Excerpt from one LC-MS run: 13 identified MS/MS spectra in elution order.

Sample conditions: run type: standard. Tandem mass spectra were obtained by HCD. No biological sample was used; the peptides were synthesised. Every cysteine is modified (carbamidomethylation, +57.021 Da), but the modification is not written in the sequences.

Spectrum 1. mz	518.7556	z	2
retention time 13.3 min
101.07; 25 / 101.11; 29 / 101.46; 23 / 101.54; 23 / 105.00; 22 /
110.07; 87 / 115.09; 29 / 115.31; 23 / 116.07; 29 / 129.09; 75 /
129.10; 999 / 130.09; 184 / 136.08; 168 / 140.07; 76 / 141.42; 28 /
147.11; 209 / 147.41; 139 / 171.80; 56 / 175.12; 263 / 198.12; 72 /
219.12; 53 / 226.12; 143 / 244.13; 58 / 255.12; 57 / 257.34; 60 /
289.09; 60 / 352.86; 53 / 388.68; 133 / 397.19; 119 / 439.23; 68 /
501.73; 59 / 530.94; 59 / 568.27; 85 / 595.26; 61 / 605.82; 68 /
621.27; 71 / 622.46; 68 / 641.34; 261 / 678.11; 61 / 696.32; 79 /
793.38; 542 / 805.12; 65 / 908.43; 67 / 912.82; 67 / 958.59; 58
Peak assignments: 175.12 y1+ +R | 439.23 y3+ +TY | 568.27 y4+ +E | 696.32 y5+ +Q | 793.38 y6+ +P | 397.19 y6++ | 244.13 b2+ +KD | 388.68 y6-NH3++ | 226.12 b2-H2O+ | 101.11 a1+ | 101.07 imm. Q | 136.08 imm. Y
Leading candidate: KDPQETYR
Estimated probability: 99%
Mass error: -1.8 ppm

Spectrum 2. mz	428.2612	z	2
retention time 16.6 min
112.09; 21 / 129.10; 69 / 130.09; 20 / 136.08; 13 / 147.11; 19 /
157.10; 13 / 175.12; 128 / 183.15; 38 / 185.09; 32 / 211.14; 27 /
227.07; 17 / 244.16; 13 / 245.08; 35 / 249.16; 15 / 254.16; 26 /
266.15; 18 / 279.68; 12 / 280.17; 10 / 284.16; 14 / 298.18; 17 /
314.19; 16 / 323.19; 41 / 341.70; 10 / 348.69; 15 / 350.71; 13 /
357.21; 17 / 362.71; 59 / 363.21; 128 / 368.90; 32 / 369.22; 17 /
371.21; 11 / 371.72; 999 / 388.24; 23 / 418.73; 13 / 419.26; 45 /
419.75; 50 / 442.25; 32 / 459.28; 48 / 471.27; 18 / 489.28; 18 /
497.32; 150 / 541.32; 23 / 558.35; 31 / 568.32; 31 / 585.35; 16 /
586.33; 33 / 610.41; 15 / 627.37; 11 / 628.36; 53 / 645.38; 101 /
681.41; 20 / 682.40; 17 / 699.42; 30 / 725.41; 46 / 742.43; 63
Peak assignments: 175.12 y1+ +R | 388.24 y3+ +GR | 459.28 y4+ +A | 558.35 y5+ +V | 279.68 y5++ | 645.38 y6+ +S | 323.19 y6++ | 742.43 y7+ +P | 371.72 y7++ | 211.14 b2+ +IP | 298.18 b3+ +S | 681.41 b7+ | 371.21 y3-NH3+ | 442.25 y4-NH3+ | 541.32 y5-NH3+ | 627.37 y6-H2O+ | 628.36 y6-NH3+ | 725.41 y7-NH3+ | 362.71 y7-H2O++ | 363.21 y7-NH3++ | 280.17 b3-H2O+ | 183.15 a2+ | 419.26 precursor-H2O++ | 419.75 precursor-NH3++ | 157.10 int(PS-CO) | 185.09 int(PS) | 266.15 int(PSV-H2O) | 284.16 int(PSV) | 568.32 int(PSVAGR) | 112.09 imm. R-NH3
Leading candidate: IPSVAGRR
Estimated probability: 99%
Mass error: -0.9 ppm

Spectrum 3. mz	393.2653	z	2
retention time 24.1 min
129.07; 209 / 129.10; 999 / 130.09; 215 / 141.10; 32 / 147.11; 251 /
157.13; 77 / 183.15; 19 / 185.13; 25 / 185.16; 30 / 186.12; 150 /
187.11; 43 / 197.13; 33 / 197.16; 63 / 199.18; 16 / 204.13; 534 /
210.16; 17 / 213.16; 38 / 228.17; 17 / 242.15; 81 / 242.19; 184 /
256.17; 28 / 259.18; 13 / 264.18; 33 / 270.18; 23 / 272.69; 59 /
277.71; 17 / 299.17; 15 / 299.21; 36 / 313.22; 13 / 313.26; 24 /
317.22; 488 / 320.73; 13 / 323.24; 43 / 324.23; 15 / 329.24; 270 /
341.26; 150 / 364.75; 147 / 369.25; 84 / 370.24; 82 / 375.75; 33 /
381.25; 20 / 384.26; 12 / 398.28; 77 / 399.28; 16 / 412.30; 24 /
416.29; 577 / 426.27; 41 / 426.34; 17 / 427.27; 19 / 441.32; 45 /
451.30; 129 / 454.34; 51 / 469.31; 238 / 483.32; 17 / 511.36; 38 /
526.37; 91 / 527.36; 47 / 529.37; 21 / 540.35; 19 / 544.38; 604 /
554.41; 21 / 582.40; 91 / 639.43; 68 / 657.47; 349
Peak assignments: 147.11 y1+ +K | 204.13 y2+ +G | 317.22 y3+ +L | 416.29 y4+ +V | 544.38 y5+ +K | 272.69 y5++ | 657.47 y6+ +L | 329.24 y6++ | 364.75 y7++ +A | 129.07 b2+ +GA | 242.15 b3+ +L | 370.24 b4+ +K | 469.31 b5+ +V | 582.40 b6+ +L | 129.10 y1-H2O+ | 130.09 y1-NH3+ | 186.12 y2-H2O+ | 187.11 y2-NH3+ | 299.21 y3-H2O+ | 398.28 y4-H2O+ | 264.18 y5-NH3++ | 320.73 y6-NH3++ | 451.30 b5-H2O+ | 441.32 a5+ | 384.26 precursor-H2O++ | 157.13 int(AL-CO) | 185.13 int(AL) | 185.16 int(VL-CO) | 213.16 int(VL) | 228.17 int(KV) | 242.19 int(LK) | 270.18 int(VLG) | 313.22 int(ALK) | 341.26 int(LKV) | 454.34 int(LKVL)
Leading candidate: GALKVLGK
Estimated probability: 99%
Mass error: -1.3 ppm

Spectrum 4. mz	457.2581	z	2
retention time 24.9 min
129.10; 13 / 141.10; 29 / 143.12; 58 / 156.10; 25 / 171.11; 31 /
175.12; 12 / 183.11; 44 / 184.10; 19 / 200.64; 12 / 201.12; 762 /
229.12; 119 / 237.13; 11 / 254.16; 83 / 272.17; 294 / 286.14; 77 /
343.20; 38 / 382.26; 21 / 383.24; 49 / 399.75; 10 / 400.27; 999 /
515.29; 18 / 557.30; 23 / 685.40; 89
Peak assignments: 400.27 y3+ +PRK | 515.29 y4+ +D | 685.40 y6+ +GL | 343.20 y6++ | 399.75 y7++ +L | 229.12 b2+ +DL | 286.14 b3+ +G | 129.10 y1-H2O+ | 382.26 y3-H2O+ | 383.24 y3-NH3+ | 201.12 a2+ | 143.12 int(LG-CO) | 171.11 int(LG) | 254.16 int(PR)
Leading candidate: DLGLDPRK
Estimated probability: 99%
Mass error: -1.3 ppm

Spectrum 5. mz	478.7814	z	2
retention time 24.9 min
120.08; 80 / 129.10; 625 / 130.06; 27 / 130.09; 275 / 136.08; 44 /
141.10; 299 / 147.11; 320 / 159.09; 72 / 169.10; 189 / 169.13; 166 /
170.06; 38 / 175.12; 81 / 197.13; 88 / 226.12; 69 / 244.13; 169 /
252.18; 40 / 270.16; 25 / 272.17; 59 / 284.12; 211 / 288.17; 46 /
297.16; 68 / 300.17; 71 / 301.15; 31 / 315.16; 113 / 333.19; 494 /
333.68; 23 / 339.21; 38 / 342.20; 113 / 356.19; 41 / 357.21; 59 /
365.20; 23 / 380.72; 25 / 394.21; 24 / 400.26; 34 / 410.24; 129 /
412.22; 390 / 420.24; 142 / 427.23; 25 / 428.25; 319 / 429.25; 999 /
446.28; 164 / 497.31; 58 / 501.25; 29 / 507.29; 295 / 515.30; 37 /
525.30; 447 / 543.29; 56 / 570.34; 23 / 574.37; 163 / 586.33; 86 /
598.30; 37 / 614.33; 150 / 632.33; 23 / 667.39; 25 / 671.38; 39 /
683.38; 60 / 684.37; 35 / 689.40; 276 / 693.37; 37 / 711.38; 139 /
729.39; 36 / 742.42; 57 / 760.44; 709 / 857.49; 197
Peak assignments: 147.11 y1+ +K | 333.19 y2+ +W | 446.28 y3+ +I | 574.37 y4+ +K | 689.40 y5+ +D | 760.44 y6+ +A | 380.72 y6++ | 857.49 y7+ +P | 429.25 y7++ | 197.13 b2+ +VP | 129.10 y1-H2O+ | 130.09 y1-NH3+ | 671.38 y5-H2O+ | 742.42 y6-H2O+ | 420.24 y7-H2O++ | 169.13 a2+ | 141.10 int(PA-CO) | 169.10 int(PA) | 244.13 int(DK) | 284.12 int(PAD) | 300.17 int(IW) | 315.16 int(ADK) | 357.21 int(DKI) | 412.22 int(PADK) | 428.25 int(ADKI) | 525.30 int(PADKI) | 543.29 int(DKIW) | 711.38 int(PADKIW) | 159.09 imm. W
Leading candidate: VPADKIWK
Estimated probability: 99%
Mass error: -0.9 ppm

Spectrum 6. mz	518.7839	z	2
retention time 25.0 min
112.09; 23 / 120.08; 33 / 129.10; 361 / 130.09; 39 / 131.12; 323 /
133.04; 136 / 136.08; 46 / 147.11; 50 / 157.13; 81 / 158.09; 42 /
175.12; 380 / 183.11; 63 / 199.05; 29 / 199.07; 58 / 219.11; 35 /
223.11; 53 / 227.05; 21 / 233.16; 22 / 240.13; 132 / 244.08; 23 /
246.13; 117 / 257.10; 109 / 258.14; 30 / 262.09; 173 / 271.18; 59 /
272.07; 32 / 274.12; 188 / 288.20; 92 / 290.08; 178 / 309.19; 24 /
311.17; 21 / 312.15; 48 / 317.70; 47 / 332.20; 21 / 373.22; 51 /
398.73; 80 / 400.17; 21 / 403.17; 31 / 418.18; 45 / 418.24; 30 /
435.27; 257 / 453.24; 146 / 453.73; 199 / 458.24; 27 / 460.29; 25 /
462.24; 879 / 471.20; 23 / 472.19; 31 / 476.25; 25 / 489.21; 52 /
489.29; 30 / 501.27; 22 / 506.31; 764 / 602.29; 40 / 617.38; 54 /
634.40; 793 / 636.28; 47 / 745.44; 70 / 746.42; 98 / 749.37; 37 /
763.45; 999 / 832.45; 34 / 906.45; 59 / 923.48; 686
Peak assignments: 175.12 y1+ +R | 288.20 y2+ +I | 435.27 y3+ +F | 506.31 y4+ +A | 634.40 y5+ +K | 317.70 y5++ | 763.45 y6+ +E | 923.48 y7+ +C | 462.24 y7++ | 274.12 b2+ +IC | 403.17 b3+ +E | 749.37 b6+ +KAF | 158.09 y1-NH3+ | 271.18 y2-NH3+ | 418.24 y3-NH3+ | 489.29 y4-NH3+ | 617.38 y5-NH3+ | 309.19 y5-NH3++ | 745.44 y6-H2O+ | 746.42 y6-NH3+ | 373.22 y6-H2O++ | 906.45 y7-NH3+ | 453.24 y7-H2O++ | 453.73 y7-NH3++ | 246.13 a2+ | 219.11 int(AF) | 240.13 int(EK-H2O) | 258.14 int(EK) | 262.09 int(CE-CO) | 272.07 int(CE-H2O) | 290.08 int(CE) | 332.20 int(AFI) | 400.17 int(CEK-H2O) | 418.18 int(CEK) | 460.29 int(KAFI) | 476.25 int(EKAF) | 489.21 int(CEKA) | 112.09 imm. R-NH3 | 120.08 imm. F | 133.04 imm. C(cam)
Leading candidate: ICEKAFIR
Estimated probability: 99%
Mass error: -0.3 ppm

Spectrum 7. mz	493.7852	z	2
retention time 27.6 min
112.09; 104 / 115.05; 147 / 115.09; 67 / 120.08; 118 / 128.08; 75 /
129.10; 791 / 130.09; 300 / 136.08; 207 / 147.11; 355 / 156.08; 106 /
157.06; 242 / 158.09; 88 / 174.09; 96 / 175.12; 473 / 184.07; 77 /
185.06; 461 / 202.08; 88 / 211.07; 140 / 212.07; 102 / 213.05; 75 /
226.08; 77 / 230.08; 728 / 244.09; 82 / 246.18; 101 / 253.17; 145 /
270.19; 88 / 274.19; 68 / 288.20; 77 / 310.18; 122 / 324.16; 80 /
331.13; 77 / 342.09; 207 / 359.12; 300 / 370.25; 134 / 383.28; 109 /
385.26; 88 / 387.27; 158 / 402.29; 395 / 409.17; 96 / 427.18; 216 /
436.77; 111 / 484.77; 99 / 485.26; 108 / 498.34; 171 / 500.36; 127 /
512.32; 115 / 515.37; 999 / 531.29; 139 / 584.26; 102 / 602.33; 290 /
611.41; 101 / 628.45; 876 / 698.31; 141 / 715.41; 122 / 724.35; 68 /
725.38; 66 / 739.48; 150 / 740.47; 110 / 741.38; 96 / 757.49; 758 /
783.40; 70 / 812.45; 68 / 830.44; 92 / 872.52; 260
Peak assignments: 147.11 y1+ +K | 246.18 y2+ +V | 402.29 y3+ +R | 515.37 y4+ +I | 628.45 y5+ +L | 757.49 y6+ +E | 230.08 b2+ +DN | 359.12 b3+ +E | 129.10 y1-H2O+ | 130.09 y1-NH3+ | 498.34 y4-NH3+ | 739.48 y6-H2O+ | 740.47 y6-NH3+ | 370.25 y6-H2O++ | 212.07 b2-H2O+ | 213.05 b2-NH3+ | 342.09 b3-NH3+ | 202.08 a2+ | 331.13 a3+ | 226.08 int(NE-H2O) | 244.09 int(NE) | 270.19 int(IR) | 383.28 int(LIR) | 512.32 int(ELIR) | 112.09 imm. R-NH3
Leading candidate: DNELIRVK
Estimated probability: 95%
Mass error: +0.2 ppm

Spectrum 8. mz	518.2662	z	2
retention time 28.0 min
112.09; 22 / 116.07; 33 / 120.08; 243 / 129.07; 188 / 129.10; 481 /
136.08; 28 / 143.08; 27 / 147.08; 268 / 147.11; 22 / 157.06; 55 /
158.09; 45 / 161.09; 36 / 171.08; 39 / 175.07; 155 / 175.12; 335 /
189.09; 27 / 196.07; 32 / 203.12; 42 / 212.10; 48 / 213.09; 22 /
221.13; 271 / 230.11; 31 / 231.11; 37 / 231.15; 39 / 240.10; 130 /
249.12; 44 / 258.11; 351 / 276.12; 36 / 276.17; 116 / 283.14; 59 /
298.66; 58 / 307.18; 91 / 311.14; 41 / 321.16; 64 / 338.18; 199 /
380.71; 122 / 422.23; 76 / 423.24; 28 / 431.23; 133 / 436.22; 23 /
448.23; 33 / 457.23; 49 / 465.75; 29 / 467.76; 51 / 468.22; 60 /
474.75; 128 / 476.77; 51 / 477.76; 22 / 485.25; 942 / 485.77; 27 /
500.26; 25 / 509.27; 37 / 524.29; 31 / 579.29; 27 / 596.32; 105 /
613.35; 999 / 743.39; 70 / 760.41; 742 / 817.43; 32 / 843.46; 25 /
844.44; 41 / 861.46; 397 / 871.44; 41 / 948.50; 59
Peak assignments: 175.12 y1+ +R | 338.18 y2+ +Y | 485.25 y3+ +F | 613.35 y4+ +K | 307.18 y4++ | 760.41 y5+ +F | 380.71 y5++ | 861.46 y6+ +T | 431.23 y6++ | 948.50 y7+ +S | 474.75 y7++ | 175.07 b2+ +SS | 276.12 b3+ +T | 158.09 y1-NH3+ | 321.16 y2-NH3+ | 596.32 y4-NH3+ | 298.66 y4-NH3++ | 743.39 y5-NH3+ | 843.46 y6-H2O+ | 844.44 y6-NH3+ | 422.23 y6-H2O++ | 465.75 y7-H2O++ | 157.06 b2-H2O+ | 258.11 b3-H2O+ | 147.08 a2+ | 509.27 precursor-H2O++ | 161.09 int(ST-CO) | 171.08 int(ST-H2O) | 189.09 int(ST) | 221.13 int(TF-CO) | 231.11 int(TF-H2O) | 249.12 int(TF) | 276.17 int(FK) | 283.14 int(FY-CO) | 311.14 int(FY) | 423.24 int(FKF) | 524.29 int(TFKF) | 112.09 imm. R-NH3 | 120.08 imm. F | 136.08 imm. Y
Leading candidate: SSTFKFYR
Estimated probability: 99%
Mass error: -0.7 ppm

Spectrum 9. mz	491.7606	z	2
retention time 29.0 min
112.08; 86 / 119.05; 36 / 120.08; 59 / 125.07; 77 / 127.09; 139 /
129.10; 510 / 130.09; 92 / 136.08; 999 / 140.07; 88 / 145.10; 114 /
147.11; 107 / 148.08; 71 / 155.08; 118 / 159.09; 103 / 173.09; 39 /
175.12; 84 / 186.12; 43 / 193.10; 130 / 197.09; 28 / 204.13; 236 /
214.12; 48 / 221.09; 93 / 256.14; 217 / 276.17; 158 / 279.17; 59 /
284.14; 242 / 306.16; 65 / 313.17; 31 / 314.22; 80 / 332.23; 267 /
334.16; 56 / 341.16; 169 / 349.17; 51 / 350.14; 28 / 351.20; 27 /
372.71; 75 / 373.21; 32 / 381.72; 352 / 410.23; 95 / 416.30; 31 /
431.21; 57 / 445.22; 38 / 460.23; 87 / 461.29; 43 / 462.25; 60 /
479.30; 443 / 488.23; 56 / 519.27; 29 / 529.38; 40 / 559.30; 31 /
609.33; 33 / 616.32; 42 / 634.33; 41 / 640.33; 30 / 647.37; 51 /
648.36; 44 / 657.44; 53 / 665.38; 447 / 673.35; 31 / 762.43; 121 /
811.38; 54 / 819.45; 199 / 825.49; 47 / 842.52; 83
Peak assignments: 147.11 y1+ +K | 204.13 y2+ +G | 332.23 y3+ +K | 479.30 y4+ +F | 665.38 y5+ +W | 762.43 y6+ +P | 381.72 y6++ | 819.45 y7+ +G | 410.23 y7++ | 221.09 b2+ +YG | 129.10 y1-H2O+ | 130.09 y1-NH3+ | 186.12 y2-H2O+ | 314.22 y3-H2O+ | 373.21 y6-NH3++ | 193.10 a2+ | 127.09 int(GP-CO) | 155.08 int(GP) | 256.14 int(PW-CO) | 276.17 int(FK) | 284.14 int(PW) | 306.16 int(WF-CO) | 334.16 int(WF) | 341.16 int(GPW) | 431.21 int(PWF) | 462.25 int(WFK) | 488.23 int(GPWF) | 519.27 int(WFKG) | 559.30 int(PWFK) | 120.08 imm. F | 136.08 imm. Y | 159.09 imm. W
Leading candidate: YGPWFKGK
Estimated probability: 99%
Mass error: -0.6 ppm

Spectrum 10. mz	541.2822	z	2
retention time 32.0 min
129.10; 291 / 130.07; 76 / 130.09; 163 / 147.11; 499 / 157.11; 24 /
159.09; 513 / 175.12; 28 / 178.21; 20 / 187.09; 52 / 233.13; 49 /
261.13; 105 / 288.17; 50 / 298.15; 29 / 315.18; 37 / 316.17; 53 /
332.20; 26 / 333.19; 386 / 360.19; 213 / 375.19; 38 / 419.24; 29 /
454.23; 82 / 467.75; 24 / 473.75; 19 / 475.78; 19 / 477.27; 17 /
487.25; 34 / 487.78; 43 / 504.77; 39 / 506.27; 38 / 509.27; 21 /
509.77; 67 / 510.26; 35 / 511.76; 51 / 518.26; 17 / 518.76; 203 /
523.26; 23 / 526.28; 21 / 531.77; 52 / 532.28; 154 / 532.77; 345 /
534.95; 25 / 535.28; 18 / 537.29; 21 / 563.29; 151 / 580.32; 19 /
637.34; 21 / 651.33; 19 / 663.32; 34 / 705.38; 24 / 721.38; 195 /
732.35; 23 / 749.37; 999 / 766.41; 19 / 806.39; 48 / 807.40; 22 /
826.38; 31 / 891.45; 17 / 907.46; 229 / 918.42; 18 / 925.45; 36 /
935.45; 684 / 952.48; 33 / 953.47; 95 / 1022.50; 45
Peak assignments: 147.11 y1+ +K | 333.19 y2+ +W | 663.32 y5+ +SGW | 826.38 y6+ +Y | 925.45 y7+ +V | 419.24 b3+ +RVY | 506.27 b4+ +S | 563.29 b5+ +G | 749.37 b6+ +W | 375.19 b6++ | 935.45 b7+ +W | 129.10 y1-H2O+ | 130.09 y1-NH3+ | 315.18 y2-H2O+ | 316.17 y2-NH3+ | 732.35 b6-NH3+ | 721.38 a6+ | 907.46 a7+ | 532.28 precursor-H2O++ | 532.77 precursor-NH3++ | 159.09 imm. W
Leading candidate: RVYSGWWK
Estimated probability: 99%
Mass error: -0.6 ppm

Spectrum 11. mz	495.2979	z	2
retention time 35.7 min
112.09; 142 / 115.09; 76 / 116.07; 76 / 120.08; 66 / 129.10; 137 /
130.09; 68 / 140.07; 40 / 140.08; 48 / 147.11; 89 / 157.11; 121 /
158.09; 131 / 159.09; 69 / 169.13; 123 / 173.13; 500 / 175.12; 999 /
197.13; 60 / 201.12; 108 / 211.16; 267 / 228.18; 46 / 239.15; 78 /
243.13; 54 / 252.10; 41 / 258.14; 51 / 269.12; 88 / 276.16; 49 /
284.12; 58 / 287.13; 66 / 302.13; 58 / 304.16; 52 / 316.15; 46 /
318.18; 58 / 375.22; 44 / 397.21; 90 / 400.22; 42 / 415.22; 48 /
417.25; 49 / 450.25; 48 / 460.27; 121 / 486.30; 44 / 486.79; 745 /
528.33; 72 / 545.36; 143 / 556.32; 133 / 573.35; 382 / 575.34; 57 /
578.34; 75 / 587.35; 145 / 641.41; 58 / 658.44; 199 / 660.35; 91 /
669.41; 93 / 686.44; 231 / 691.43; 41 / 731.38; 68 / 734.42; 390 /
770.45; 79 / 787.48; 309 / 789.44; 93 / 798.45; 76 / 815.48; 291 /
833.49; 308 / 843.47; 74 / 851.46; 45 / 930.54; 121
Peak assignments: 175.12 y1+ +R | 304.16 y2+ +E | 417.25 y3+ +L | 587.35 y5+ +GL | 734.42 y6+ +F | 833.49 y7+ +V | 460.27 b4+ | 573.35 b5+ +L | 686.44 b6+ +L | 815.48 b7+ +E | 157.11 y1-H2O+ | 158.09 y1-NH3+ | 287.13 y2-NH3+ | 400.22 y3-NH3+ | 239.15 b2-NH3+ | 556.32 b5-NH3+ | 669.41 b6-NH3+ | 798.45 b7-NH3+ | 228.18 a2+ | 545.36 a5+ | 658.44 a6+ | 787.48 a7+ | 486.30 precursor-H2O++ | 486.79 precursor-NH3++ | 243.13 int(LE) | 318.18 int(FGL) | 112.09 imm. R-NH3 | 120.08 imm. F
Leading candidate: RVFGLLER
Estimated probability: 99%
Mass error: -0.6 ppm

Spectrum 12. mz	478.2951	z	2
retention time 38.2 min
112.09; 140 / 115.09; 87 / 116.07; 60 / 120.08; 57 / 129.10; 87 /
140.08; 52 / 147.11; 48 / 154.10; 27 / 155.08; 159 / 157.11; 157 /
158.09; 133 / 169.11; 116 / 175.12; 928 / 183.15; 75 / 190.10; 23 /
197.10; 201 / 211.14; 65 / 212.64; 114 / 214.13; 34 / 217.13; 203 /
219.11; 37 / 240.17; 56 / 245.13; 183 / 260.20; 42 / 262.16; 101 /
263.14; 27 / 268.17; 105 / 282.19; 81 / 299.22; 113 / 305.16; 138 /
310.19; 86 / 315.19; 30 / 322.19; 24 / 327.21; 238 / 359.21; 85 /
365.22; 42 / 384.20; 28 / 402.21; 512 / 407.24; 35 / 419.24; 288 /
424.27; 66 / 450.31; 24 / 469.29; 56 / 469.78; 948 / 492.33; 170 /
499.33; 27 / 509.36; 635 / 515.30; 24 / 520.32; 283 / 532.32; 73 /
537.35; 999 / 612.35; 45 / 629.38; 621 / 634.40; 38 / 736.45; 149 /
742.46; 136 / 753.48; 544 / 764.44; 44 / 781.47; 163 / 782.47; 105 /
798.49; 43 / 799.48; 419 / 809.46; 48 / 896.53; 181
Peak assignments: 175.12 y1+ +R | 322.19 y2+ +F | 419.24 y3+ +P | 532.32 y4+ +L | 629.38 y5+ +P | 315.19 y5++ | 742.46 y6+ +L | 799.48 y7+ +G | 214.13 b2+ +RG | 327.21 b3+ +L | 424.27 b4+ +P | 212.64 b4++ | 537.35 b5+ +L | 634.40 b6+ +P | 781.47 b7+ +F | 157.11 y1-H2O+ | 158.09 y1-NH3+ | 305.16 y2-NH3+ | 402.21 y3-NH3+ | 515.30 y4-NH3+ | 612.35 y5-NH3+ | 197.10 b2-NH3+ | 310.19 b3-NH3+ | 407.24 b4-NH3+ | 520.32 b5-NH3+ | 764.44 b7-NH3+ | 299.22 a3+ | 509.36 a5+ | 753.48 a7+ | 469.29 precursor-H2O++ | 469.78 precursor-NH3++ | 183.15 int(LP-CO) | 211.14 int(LP) | 217.13 int(PF-CO) | 245.13 int(PF) | 268.17 int(GLP) | 112.09 imm. R-NH3 | 120.08 imm. F
Leading candidate: RGLPLPFR
Estimated probability: 99%
Mass error: -0.7 ppm

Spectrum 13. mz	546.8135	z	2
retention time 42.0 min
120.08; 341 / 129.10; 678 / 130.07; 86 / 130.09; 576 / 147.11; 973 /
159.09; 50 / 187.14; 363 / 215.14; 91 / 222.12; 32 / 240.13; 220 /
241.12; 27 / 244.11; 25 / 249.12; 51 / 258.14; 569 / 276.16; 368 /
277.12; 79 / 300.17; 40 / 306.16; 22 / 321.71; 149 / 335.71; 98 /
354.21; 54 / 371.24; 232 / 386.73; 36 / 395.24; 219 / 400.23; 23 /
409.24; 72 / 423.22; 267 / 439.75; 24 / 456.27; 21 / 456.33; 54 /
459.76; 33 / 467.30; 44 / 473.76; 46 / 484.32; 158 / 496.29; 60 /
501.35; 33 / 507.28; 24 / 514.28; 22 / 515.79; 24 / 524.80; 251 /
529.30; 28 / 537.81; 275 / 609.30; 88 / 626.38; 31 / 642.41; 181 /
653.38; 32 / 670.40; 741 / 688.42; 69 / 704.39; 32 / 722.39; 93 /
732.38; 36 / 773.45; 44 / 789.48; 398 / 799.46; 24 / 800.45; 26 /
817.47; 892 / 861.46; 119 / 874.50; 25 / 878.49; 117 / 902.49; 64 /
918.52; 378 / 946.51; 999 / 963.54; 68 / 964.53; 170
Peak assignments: 147.11 y1+ +K | 276.16 y2+ +E | 423.22 y3+ +F | 609.30 y4+ +W | 722.39 y5+ +L | 878.49 y6+ +R | 439.75 y6++ | 496.29 y7++ +L | 215.14 b2+ +TL | 371.24 b3+ +R | 484.32 b4+ +L | 670.40 b5+ +W | 335.71 b5++ | 817.47 b6+ +F | 409.24 b6++ | 946.51 b7+ +E | 473.76 b7++ | 129.10 y1-H2O+ | 130.09 y1-NH3+ | 258.14 y2-H2O+ | 861.46 y6-NH3+ | 354.21 b3-NH3+ | 467.30 b4-NH3+ | 653.38 b5-NH3+ | 799.46 b6-H2O+ | 800.45 b6-NH3+ | 400.23 b6-H2O++ | 187.14 a2+ | 456.33 a4+ | 642.41 a5+ | 789.48 a6+ | 918.52 a7+ | 537.81 precursor-H2O++ | 249.12 int(FE-CO) | 277.12 int(FE) | 300.17 int(LW) | 456.27 int(RLW) | 120.08 imm. F | 159.09 imm. W
Leading candidate: TLRLWFEK
Estimated probability: 99%
Mass error: -0.3 ppm